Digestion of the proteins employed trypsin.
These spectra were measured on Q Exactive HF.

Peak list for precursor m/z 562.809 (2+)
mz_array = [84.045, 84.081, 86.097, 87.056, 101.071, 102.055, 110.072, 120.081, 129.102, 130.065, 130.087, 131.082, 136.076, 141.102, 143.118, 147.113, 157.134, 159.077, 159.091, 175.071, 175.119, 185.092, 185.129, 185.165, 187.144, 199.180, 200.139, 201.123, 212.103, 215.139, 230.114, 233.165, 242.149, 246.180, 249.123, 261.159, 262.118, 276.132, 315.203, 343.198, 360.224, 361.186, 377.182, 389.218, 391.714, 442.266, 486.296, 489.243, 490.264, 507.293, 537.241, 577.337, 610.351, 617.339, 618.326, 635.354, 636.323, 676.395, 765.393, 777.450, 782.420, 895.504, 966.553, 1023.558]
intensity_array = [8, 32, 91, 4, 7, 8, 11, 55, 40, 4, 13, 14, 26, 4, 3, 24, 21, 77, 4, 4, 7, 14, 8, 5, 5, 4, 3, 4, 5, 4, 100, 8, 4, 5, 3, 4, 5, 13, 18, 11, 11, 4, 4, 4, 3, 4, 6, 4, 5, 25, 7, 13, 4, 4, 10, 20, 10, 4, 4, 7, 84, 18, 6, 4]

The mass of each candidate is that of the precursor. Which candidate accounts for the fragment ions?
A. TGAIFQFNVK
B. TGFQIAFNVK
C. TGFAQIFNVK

Candidate A: TGAIFQFNVK. b and y ions matched to peaks: 15 for A, 9 for B and 10 for C.

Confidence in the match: 99%
Peak assignments: y1+ = 147.113; y2+ = 246.180; y3+ = 360.224; y4+ = 507.293; y5+ = 635.354; y6+ = 782.420; y6++ = 391.714; y7+ = 895.504; y9+ = 1023.558; b2+ = 159.077; b3+ = 230.114; b4+ = 343.198; b5+ = 490.264; b6+ = 618.326; b7+ = 765.393; y1-H2O+ = 129.102; y1-NH3+ = 130.087; b3-H2O+ = 212.103; a2+ = 131.082; a4+ = 315.203; int AI-CO = 157.134; int AI = 185.129; int IF-CO = 233.165; int GAI = 242.149; int IF = 261.159; int FN = 262.118; int FQ = 276.132; int FNV = 361.186; int IFQ = 389.218; int QFNV = 489.243; immonium Q-NH3 = 84.045; immonium K-NH3 = 84.081; immonium L/I = 86.097; immonium N = 87.056; immonium Q = 101.071; immonium F = 120.081